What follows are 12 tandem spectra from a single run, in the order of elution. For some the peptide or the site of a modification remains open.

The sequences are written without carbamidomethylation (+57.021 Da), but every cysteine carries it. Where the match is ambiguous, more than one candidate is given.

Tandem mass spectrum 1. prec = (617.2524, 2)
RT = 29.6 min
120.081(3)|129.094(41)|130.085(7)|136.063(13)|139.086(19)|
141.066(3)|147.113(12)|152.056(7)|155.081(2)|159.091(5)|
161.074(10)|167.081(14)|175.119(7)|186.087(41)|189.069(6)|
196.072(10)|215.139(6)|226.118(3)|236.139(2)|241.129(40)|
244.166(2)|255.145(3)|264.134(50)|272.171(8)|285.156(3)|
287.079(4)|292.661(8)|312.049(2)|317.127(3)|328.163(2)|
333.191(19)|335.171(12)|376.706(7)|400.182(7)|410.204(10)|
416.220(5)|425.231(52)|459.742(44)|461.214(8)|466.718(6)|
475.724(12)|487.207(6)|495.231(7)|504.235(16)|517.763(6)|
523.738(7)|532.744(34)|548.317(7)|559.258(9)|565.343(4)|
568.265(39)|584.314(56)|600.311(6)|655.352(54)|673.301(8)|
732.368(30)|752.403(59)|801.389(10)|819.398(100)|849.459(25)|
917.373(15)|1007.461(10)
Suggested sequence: AGGMSDS[+79.9663]SKWK
How sure: 0.70
Other contenders: AGGMS[+79.9663]DSSKWK (prob. 0.25)
Localization is not certain.
Peak assignments (best match): 130.085 (y1-NH3), 147.113 (y1), 159.091 (immonium W), 186.087 (b3), 317.127 (b4), 333.191 (y2), 410.204 (y7-H3PO4^2), 475.724 (y8-H3PO4^2), 504.235 (y9-H3PO4^2), 532.744 (y10-H3PO4^2), 548.317 (y4), 568.265 (p-H3PO4^2), 732.368 (y6-H3PO4), 819.398 (y7-H3PO4), 917.373 (y7), 1007.461 (y9-H3PO4)

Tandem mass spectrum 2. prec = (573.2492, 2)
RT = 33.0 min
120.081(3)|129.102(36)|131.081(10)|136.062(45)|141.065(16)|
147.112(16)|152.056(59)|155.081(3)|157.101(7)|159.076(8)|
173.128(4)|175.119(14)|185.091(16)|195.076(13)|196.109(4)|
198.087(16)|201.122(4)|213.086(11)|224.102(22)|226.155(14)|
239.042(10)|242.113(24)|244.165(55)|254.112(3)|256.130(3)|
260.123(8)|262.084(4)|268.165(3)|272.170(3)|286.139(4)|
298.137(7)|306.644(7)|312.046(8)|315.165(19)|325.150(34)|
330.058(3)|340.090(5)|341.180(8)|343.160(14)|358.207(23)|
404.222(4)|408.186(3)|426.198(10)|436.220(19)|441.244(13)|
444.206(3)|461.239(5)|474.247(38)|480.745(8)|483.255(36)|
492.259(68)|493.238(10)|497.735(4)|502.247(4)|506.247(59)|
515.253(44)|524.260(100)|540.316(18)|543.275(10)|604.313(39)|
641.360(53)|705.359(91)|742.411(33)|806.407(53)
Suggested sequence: S[+79.9663]ATTTVM[+15.9949]NPK
How sure: 0.80
Other contenders: SAT[+79.9663]TTVM[+15.9949]NPK (prob. 0.20)
Localization is not certain.
Peak assignments (best match): 129.102 (y1-H2O), 141.065 (b2-H3PO4), 147.112 (y1), 226.155 (y2-H2O), 239.042 (b2), 242.113 (b3-H3PO4), 244.165 (y2), 340.090 (b3), 341.180 (y3-NH3), 343.160 (b4-H3PO4), 358.207 (y3), 441.244 (y4-CH4SO), 444.206 (b5-H3PO4), 480.745 (y9-H2O^2), 524.260 (p-H3PO4^2), 540.316 (y5-CH4SO), 543.275 (b6-H3PO4), 604.313 (y5), 641.360 (y6-CH4SO), 705.359 (y6), 742.411 (y7-CH4SO), 806.407 (y7)

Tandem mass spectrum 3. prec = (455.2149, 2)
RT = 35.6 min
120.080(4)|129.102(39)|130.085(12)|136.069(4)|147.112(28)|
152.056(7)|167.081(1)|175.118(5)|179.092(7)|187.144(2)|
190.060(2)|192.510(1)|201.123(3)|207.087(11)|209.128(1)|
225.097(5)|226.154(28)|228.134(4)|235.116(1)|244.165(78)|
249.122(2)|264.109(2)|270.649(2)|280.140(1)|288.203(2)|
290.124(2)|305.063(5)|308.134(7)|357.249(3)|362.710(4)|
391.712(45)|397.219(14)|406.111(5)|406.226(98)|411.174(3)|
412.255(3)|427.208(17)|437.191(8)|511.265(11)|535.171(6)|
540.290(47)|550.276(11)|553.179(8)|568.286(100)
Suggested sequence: S[+79.9663]HTFLPK
How sure: 0.90
Other contenders: SHT[+79.9663]FLPK (prob. 0.05)
Localization is not certain.
Monoisotopic mass: 908.4157 Da | Mass error: -0.5 ppm | Residues whose order the peaks leave open: S1-H2
Peak assignments (best match): 120.080 (immonium F), 129.102 (y1-H2O), 130.085 (y1-NH3), 147.112 (y1), 207.087 (b2-H3PO4), 226.154 (y2-H2O), 244.165 (y2), 249.122 (internal-TF), 305.063 (b2), 308.134 (b3-H3PO4), 357.249 (y3), 362.710 (y6-H2O^2), 406.111 (b3), 406.226 (p-H3PO4^2), 535.171 (b4-H2O), 553.179 (b4), 568.286 (b5-H3PO4)

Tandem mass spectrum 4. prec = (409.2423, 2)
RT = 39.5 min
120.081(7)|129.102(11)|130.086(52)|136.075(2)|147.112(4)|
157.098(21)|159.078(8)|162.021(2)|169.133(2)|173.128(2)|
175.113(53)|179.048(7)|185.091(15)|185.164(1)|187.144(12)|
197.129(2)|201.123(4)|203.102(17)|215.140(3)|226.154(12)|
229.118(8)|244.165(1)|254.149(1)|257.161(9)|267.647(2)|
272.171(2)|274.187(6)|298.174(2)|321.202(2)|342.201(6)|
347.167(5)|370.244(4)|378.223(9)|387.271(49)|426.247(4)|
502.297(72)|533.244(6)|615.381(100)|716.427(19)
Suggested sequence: unidentified

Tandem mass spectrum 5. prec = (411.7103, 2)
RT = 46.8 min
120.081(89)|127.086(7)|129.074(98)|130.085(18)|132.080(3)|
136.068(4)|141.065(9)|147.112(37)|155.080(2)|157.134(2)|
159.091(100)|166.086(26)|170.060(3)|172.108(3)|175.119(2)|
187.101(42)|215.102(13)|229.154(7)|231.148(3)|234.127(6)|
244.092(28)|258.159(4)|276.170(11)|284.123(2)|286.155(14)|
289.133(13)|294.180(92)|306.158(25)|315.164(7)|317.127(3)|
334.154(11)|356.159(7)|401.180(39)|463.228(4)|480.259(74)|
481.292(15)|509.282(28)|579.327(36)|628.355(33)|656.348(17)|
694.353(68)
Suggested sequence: GADVWFK
How sure: 0.90
Other contenders: none
Monoisotopic mass: 821.4072 Da | Mass error: -1.4 ppm | Residues whose order the peaks leave open: G1-A2
Peak assignments: 120.081 (immonium F), 130.085 (y1-NH3), 147.112 (y1), 159.091 (immonium W), 215.102 (internal-DV), 244.092 (b3), 258.159 (internal-VW-CO), 276.170 (y2-H2O), 286.155 (internal-VW), 294.180 (y2), 306.158 (internal-WF-CO), 334.154 (internal-WF), 401.180 (internal-DVW), 463.228 (y3-NH3), 480.259 (y3), 579.327 (y4), 694.353 (y5)

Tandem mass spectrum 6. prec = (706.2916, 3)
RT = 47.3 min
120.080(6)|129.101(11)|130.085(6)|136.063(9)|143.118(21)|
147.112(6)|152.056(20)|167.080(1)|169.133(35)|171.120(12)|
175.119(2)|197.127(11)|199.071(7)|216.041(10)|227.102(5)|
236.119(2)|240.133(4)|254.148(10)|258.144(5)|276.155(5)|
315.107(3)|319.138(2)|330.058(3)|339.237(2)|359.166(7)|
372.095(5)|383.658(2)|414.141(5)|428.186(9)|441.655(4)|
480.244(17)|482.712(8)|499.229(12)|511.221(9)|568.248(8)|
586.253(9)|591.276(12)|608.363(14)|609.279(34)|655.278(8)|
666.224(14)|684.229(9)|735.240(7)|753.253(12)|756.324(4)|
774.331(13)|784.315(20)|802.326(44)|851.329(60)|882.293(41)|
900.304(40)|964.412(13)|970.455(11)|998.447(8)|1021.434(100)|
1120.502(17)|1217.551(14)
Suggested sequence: RSDS[+79.9663]ASSEPVGIY[+79.9663]QGFEK
How sure: 0.90
Other contenders: none
Monoisotopic mass: 2115.8551 Da | Mass error: -1.0 ppm | Residues whose order the peaks leave open: R1-D3, S4-S6, S7-E8, Y13-Q14, G15-F16
Peak assignments: 120.080 (immonium F), 129.101 (y1-H2O), 130.085 (y1-NH3), 147.112 (y1), 169.133 (internal-PV-CO), 197.127 (internal-PV), 216.041 (immonium Y(ph)), 227.102 (internal-EP), 254.148 (internal-PVG), 258.144 (y2-H2O), 276.155 (y2), 359.166 (b3), 372.095 (internal-Y[+79.9663]Q), 414.141 (internal-GIY[+79.9663]), 428.186 (b4-H3PO4), 441.655 (b8-H2O^2), 480.244 (y4), 482.712 (y7^2), 499.229 (b5-H3PO4), 511.221 (y8^2), 586.253 (b6-H3PO4), 591.276 (y5-NH3), 609.279 (y10^2), 666.224 (b6-H2O), 684.229 (b6), 753.253 (b7-H2O), 802.326 (b8-H3PO4), 851.329 (y6), 882.293 (b8-H2O), 900.304 (b8), 964.412 (y7), 998.447 (b10-H3PO4), 1021.434 (y8), 1120.502 (y9), 1217.551 (y10)

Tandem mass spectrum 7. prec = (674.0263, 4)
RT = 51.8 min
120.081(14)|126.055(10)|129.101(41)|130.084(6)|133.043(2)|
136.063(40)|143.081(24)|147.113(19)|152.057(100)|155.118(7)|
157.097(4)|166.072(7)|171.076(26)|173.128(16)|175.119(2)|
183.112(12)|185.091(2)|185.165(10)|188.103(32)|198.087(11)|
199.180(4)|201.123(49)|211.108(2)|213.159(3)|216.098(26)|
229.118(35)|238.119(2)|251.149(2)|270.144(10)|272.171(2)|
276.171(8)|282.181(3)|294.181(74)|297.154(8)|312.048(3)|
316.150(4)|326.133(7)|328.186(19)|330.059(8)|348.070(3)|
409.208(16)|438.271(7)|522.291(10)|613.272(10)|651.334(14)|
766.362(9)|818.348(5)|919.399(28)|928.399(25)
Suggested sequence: NTVDLVTTCHIHS[+79.9663]S[+79.9663]SDDEIDFK
How sure: 0.15
Other contenders: NTVDLVTTCHIHS[+79.9663]SS[+79.9663]DDEIDFK (prob. 0.15); NTVDLVTTCHIHSS[+79.9663]S[+79.9663]DDEIDFK (prob. 0.10); NTVDLVT[+79.9663]TCHIHSS[+79.9663]SDDEIDFK (prob. 0.10); other (prob. 0.50)
Localization is not certain.
Peak assignments (best match): 120.081 (immonium F), 129.101 (y1-H2O), 130.084 (y1-NH3), 133.043 (immonium C(cam)), 147.113 (y1), 188.103 (a2), 198.087 (b2-H2O), 216.098 (b2), 276.171 (y2-H2O), 294.181 (y2), 297.154 (b3-H2O), 316.150 (internal-TVD), 328.186 (internal-VDL), 409.208 (y3), 522.291 (y4), 651.334 (y5), 766.362 (y6)

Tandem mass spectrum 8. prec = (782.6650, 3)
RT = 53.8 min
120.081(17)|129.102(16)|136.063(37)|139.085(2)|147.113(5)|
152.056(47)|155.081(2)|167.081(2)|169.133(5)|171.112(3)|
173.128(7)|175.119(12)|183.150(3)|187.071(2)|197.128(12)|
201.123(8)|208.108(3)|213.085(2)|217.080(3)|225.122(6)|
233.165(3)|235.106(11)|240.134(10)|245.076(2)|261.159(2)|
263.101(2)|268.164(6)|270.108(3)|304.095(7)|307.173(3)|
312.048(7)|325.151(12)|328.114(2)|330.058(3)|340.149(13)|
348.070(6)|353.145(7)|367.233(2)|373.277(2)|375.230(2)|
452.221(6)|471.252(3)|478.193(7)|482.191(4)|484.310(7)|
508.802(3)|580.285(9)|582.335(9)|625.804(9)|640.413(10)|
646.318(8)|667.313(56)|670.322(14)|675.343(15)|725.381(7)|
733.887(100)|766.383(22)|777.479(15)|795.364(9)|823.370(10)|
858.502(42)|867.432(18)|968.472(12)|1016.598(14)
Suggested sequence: [-17.0265]-QIDSS[+79.9663]PVGGETDETTVSQNYR
How sure: 0.55
Other contenders: [-17.0265]-QIDSSPVGGET[+79.9663]DETTVSQNYR (prob. 0.15); [-17.0265]-QIDS[+79.9663]SPVGGETDETTVSQNYR (prob. 0.15)
Localization is not certain.
Peak assignments (best match): 175.119 (y1), 197.128 (a2), 225.122 (b2), 325.151 (y5-H2O^2), 340.149 (b3), 452.221 (y3), 580.285 (y4), 667.313 (y5), 766.383 (y6), 867.432 (y7), 968.472 (y8)

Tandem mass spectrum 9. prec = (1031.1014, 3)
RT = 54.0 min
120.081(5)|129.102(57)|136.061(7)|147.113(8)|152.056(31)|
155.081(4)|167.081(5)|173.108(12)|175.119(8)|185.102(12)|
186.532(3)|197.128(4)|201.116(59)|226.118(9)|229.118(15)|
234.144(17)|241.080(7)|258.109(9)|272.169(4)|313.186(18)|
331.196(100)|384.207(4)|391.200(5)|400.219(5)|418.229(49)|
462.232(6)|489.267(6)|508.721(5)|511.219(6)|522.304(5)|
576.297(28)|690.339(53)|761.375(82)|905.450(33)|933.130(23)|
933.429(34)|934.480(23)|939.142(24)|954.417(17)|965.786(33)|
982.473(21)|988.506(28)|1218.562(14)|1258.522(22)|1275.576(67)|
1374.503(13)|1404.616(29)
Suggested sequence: DIKFDDS[+79.9663]DTEQIAEEGDDNLANSASPSK
How sure: 0.70
Other contenders: DIKFDDSDT[+79.9663]EQIAEEGDDNLANSASPSK (prob. 0.30)
Localization is not certain.
Peak assignments (best match): 120.081 (immonium F), 129.102 (y1-H2O), 147.113 (y1), 229.118 (b2), 234.144 (y2), 258.109 (internal-EQ), 313.186 (y3-H2O), 331.196 (y3), 400.219 (y4-H2O), 418.229 (y4), 489.267 (y5), 576.297 (y6), 690.339 (y7), 761.375 (y8), 988.506 (y10), 1218.562 (y12), 1275.576 (y13), 1374.503 (b11), 1404.616 (y14)

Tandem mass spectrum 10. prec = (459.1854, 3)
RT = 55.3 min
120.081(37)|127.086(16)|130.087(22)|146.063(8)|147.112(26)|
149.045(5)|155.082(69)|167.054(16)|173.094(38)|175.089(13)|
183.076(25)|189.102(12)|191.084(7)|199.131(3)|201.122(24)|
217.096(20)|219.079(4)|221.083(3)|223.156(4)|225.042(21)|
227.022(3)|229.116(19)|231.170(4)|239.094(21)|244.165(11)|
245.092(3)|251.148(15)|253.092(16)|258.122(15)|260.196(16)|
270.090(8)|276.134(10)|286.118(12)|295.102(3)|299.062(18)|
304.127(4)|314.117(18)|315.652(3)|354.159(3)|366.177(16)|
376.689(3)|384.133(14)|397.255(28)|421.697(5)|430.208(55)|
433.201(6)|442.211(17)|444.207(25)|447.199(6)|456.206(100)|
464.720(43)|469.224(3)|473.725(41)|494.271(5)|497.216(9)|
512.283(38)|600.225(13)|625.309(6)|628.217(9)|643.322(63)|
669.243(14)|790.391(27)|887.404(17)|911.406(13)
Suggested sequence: EAMSS[+79.9663]FMDHLK
How sure: 0.85
Other contenders: EAMS[+79.9663]SFMDHLK (prob. 0.10)
Localization is not certain.
Monoisotopic mass: 1374.5349 Da | Mass error: -0.4 ppm | Residues whose order the peaks leave open: E1-S5
Peak assignments (best match): 120.081 (immonium F), 130.087 (y1-NH3), 147.112 (y1), 173.094 (a2), 183.076 (b2-H2O), 199.131 (y3^2), 260.196 (y2), 314.117 (b3-H2O), 366.177 (internal-DHL), 384.133 (internal-MDH), 397.255 (y3), 430.208 (y7-H3PO4^2), 473.725 (y8-H3PO4^2), 494.271 (y4-H2O), 497.216 (internal-MDHL), 512.283 (y4), 625.309 (y5-H2O), 643.322 (y5), 790.391 (y6)

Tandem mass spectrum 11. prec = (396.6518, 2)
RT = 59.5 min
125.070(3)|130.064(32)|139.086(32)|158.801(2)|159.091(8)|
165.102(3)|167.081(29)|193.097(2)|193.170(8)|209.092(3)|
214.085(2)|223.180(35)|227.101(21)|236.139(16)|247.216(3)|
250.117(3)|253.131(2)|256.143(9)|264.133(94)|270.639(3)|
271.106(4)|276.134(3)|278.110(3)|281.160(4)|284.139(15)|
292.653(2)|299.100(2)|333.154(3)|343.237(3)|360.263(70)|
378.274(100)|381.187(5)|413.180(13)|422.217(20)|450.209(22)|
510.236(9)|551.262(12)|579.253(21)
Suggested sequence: unknown

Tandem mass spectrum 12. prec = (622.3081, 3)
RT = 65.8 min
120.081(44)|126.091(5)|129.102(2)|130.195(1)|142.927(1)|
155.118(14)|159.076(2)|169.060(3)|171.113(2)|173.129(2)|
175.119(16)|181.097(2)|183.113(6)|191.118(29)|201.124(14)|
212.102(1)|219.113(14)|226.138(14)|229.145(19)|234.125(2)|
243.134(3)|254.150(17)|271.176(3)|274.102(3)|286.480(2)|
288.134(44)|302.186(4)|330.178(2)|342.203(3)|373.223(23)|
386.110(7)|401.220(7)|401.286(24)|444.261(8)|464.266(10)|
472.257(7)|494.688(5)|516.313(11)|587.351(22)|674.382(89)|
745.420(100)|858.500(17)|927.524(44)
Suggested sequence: no reliable match

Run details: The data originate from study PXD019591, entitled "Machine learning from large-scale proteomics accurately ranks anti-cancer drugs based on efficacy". The sample was obtained from Homo sapiens. Sample conditions: material: cancer cell line. The protease used was trypsin. Analysis was carried out on Q Exactive Plus.